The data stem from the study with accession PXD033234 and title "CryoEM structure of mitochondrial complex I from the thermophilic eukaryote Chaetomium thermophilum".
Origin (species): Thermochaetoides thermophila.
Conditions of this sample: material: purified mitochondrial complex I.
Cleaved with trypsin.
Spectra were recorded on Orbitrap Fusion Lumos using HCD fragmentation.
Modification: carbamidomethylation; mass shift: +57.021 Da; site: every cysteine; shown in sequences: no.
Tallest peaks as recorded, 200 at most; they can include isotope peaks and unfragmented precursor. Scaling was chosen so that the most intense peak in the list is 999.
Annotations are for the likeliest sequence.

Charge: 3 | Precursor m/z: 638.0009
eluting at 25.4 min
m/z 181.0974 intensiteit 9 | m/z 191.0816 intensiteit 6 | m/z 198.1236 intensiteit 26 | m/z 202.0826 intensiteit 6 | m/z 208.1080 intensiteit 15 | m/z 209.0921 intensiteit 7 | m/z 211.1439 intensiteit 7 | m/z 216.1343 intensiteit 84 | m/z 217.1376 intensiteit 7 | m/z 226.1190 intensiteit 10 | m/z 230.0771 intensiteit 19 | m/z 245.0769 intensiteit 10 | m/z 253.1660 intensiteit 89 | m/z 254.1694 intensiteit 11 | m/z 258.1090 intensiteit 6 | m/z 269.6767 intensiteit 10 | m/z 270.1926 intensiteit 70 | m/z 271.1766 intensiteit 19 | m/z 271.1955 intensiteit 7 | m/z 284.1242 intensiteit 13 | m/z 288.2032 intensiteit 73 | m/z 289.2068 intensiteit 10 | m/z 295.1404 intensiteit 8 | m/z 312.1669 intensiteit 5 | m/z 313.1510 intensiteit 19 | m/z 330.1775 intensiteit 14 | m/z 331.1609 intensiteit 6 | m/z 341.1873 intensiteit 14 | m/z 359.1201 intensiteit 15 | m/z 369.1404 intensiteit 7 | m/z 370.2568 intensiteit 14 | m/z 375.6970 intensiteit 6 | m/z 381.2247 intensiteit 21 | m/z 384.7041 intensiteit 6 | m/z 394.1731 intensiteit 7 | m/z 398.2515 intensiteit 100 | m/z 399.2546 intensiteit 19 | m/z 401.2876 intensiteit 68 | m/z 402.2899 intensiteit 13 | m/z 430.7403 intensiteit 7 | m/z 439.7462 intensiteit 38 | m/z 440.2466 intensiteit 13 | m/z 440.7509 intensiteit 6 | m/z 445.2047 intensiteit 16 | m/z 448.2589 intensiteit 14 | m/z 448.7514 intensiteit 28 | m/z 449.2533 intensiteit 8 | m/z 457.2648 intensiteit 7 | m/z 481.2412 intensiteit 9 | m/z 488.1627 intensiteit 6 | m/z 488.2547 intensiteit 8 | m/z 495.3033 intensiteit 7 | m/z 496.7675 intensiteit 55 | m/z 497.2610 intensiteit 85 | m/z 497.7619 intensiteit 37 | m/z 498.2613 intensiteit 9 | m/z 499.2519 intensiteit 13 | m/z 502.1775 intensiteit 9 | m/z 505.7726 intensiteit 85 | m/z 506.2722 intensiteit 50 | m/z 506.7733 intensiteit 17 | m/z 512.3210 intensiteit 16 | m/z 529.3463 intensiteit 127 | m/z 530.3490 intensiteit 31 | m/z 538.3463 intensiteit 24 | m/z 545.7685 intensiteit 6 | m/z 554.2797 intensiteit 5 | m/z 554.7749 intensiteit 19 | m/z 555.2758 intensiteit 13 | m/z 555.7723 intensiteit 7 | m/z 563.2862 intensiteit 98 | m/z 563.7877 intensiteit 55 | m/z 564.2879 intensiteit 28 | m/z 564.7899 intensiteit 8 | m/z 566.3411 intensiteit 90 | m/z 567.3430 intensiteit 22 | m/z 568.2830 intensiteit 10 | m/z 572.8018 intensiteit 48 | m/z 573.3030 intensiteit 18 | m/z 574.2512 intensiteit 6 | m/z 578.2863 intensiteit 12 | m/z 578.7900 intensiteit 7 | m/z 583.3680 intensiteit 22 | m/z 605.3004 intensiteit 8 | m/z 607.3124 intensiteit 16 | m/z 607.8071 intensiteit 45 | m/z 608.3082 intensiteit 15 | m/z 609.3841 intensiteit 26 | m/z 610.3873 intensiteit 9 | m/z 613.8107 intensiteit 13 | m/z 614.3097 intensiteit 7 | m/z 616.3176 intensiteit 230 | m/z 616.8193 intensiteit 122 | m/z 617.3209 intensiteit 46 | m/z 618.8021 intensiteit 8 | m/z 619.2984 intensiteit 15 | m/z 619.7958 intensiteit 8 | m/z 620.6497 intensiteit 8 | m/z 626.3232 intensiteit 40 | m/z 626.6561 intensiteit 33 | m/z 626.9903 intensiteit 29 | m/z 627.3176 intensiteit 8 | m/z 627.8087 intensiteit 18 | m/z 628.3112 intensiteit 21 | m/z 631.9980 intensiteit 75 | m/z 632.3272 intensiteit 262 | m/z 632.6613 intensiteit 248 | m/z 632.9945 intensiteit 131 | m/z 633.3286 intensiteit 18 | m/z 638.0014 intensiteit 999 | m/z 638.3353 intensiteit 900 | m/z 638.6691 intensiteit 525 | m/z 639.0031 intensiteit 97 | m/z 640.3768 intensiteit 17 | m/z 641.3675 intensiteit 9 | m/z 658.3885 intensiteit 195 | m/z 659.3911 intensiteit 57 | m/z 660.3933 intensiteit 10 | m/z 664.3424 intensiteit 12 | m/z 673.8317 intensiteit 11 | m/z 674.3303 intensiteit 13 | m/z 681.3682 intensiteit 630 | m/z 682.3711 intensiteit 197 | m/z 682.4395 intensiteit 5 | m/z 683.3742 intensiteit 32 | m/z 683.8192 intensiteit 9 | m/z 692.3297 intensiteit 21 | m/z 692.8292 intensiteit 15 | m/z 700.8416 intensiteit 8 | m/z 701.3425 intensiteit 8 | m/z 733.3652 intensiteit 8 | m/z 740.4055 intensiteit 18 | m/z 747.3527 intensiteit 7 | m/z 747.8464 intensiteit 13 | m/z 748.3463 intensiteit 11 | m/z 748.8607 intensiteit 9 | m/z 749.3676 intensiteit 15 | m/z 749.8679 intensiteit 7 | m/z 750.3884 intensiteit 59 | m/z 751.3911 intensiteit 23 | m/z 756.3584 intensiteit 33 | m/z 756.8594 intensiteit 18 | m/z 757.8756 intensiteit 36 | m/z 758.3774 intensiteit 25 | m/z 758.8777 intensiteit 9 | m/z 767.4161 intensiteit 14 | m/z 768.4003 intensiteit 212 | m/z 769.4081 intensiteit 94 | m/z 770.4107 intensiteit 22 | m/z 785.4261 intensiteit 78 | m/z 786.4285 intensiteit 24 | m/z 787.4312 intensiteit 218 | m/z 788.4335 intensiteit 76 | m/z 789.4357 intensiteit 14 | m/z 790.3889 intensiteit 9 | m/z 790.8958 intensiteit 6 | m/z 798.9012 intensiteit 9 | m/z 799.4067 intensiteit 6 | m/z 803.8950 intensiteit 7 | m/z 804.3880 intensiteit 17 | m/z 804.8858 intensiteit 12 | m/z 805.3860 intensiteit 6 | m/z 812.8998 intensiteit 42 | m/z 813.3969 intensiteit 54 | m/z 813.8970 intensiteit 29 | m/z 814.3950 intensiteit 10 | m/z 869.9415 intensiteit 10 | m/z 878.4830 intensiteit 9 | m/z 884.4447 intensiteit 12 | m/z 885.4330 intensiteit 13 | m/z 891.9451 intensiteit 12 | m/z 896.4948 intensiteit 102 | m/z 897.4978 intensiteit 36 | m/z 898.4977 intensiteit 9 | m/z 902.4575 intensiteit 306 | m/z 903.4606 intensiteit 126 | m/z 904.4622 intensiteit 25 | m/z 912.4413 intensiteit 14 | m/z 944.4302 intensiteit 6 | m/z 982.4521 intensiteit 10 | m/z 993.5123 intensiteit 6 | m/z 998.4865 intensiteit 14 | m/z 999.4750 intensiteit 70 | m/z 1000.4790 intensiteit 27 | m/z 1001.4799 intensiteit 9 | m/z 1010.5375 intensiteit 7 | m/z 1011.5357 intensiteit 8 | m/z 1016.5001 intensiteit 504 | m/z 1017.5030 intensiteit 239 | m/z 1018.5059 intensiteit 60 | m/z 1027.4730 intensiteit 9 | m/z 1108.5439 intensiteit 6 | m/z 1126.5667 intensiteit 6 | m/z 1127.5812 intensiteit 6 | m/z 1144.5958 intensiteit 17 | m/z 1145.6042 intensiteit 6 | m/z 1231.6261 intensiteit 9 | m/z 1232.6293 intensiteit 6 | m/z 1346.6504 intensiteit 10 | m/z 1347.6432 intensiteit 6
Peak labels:
288.2032 y2 +IR
401.2876 y3 +I
529.3463 y4 +Q
658.3885 y5 +E
787.4312 y6 +E
902.4575 y7 +D
1016.5001 y8 +N
1144.5958 y9 +K
572.8018 y9++
1231.6261 y10 +S
616.3176 y10++
1346.6504 y11 +D
673.8317 y11++
757.8756 y13++ +PA
270.1926 b2 +LR
398.2515 b3 +Q
495.3033 b4 +P
566.3411 b5 +A
681.3682 b6 +D
341.1873 b6++
768.4003 b7 +S
384.7041 b7++
896.4948 b8 +K
448.7514 b8++
1010.5375 b9 +N
505.7726 b9++
563.2862 b10++ +D
627.8087 b11++ +E
692.3297 b12++ +E
756.3584 b13++ +Q
812.8998 b14++ +I
271.1766 y2-NH3
512.3210 y4-NH3
640.3768 y5-H2O
641.3675 y5-NH3
884.4447 y7-H2O
885.4330 y7-NH3
998.4865 y8-H2O
999.4750 y8-NH3
607.3124 y10-H2O++
607.8071 y10-NH3++
700.8416 y12-NH3++
749.3676 y13-NH3++
813.3969 y14-NH3++
253.1660 b2-NH3
381.2247 b3-NH3
664.3424 b6-NH3
750.3884 b7-H2O
375.6970 b7-H2O++
878.4830 b8-H2O
439.7462 b8-H2O++
993.5123 b9-NH3
496.7675 b9-H2O++
497.2610 b9-NH3++
1108.5439 b10-NH3
554.2797 b10-H2O++
554.7749 b10-NH3++
618.8021 b11-H2O++
619.2984 b11-NH3++
683.8192 b12-NH3++
747.3527 b13-H2O++
747.8464 b13-NH3++
803.8950 b14-H2O++
804.3880 b14-NH3++
370.2568 a3
538.3463 a5
740.4055 a7
631.9980 prec-H2O+++
632.3272 prec-NH3+++
638.0014 prec+++
198.1236 internal QP-CO
202.0826 internal ND-CO
216.1343 internal SK
226.1190 internal QP
230.0771 internal ND
245.0769 internal DE
258.1090 internal EQ
284.1242 internal PAD
312.1669 internal SKN-H2O
313.1510 internal DSK-H2O
330.1775 internal SKN
331.1609 internal DSK
359.1201 internal NDE
445.2047 internal DSKN
488.1627 internal NDEE
499.2519 internal PADSK
502.1775 internal DEEQ
217.1376 internal SK iso1
254.1694 b2-NH3 iso1
271.1955 b2 iso1
289.2068 y2 iso1
399.2546 b3 iso1
402.2899 y3 iso1
440.2466 b8-H2O++ iso1
440.7509 b8-H2O++ iso2
449.2533 b8++ iso1
497.7619 b9-NH3++ iso1
498.2613 b9-NH3++ iso2
506.2722 b9++ iso1
506.7733 b9++ iso2
530.3490 y4 iso1
555.2758 b10-NH3++ iso1
555.7723 b10-NH3++ iso2
563.7877 b10++ iso1
564.2879 b10++ iso2
564.7899 b10++ iso3
567.3430 b5 iso1
573.3030 y9++ iso1
608.3082 y10-NH3++ iso1
616.8193 y10++ iso1
617.3209 y10++ iso2
619.7958 b11-NH3++ iso1
628.3112 b11++ iso1
632.6613 prec-NH3+++ iso1
632.9945 prec-NH3+++ iso2
633.3286 prec-NH3+++ iso3
638.3353 prec+++ iso1
638.6691 prec+++ iso2
639.0031 prec+++ iso3
659.3911 y5 iso1
660.3933 y5 iso2
674.3303 y11++ iso1
682.3711 b6 iso1
683.3742 b6 iso2
692.8292 b12++ iso1
701.3425 y12-NH3++ iso1
748.3463 b13-NH3++ iso1
749.8679 y13-NH3++ iso1
751.3911 b7-H2O iso1
756.8594 b13++ iso1
758.3774 y13++ iso1
758.8777 y13++ iso2
769.4081 b7 iso1
770.4107 b7 iso2
788.4335 y6 iso1
789.4357 y6 iso2
804.8858 b14-NH3++ iso1
805.3860 b14-NH3++ iso2
813.8970 y14-NH3++ iso1
814.3950 y14-NH3++ iso2
897.4978 b8 iso1
898.4977 b8 iso2
903.4606 y7 iso1
904.4622 y7 iso2
1000.4790 y8-NH3 iso1
1001.4799 y8-NH3 iso2
1011.5357 b9 iso1
1017.5030 y8 iso1
1018.5059 y8 iso2
1145.6042 y9 iso1
1232.6293 y10 iso1
1347.6432 y11 iso1
Candidate peptides:
  LRQPADSKNDEEQIIR, 0.99
Modified residues: none | Calculated mass: 1910.9810 Da | Precursor error: -0.1 ppm | Intensity explained: 94% | Bond coverage: 13 of 15 | Protein's organism: Chaetomium thermophilum | Neutral mass: 1910.981 Da | Residues the ladder does not order: L1-R2, I15-R16